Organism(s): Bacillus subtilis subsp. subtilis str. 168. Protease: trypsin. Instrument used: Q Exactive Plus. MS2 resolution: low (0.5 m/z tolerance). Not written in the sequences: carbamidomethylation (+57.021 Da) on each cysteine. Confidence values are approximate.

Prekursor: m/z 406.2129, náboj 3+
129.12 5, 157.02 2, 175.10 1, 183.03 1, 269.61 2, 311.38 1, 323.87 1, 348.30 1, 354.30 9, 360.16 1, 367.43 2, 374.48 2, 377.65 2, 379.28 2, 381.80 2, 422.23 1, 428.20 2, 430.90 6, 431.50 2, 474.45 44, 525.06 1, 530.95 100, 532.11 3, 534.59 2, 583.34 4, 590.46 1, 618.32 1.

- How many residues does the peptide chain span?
  The peptide has 12 residues.

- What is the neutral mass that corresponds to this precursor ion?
  Multiplying (m/z − 1.00728) by 3 gives a neutral mass of 1215.617 Da.

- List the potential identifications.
  GVISAAQDDKGR - secure, 99%

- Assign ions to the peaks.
  129.12 = a2 | 354.30 = y10+++ | 430.90 = y8++ | 474.45 = y9++ | 530.95 = y10++

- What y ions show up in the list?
  y8, y9 and y10.

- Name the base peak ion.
  At m/z 530.95 the ion is y10++, which denotes the last 10 residues (ISAAQDDKGR), charge 2+.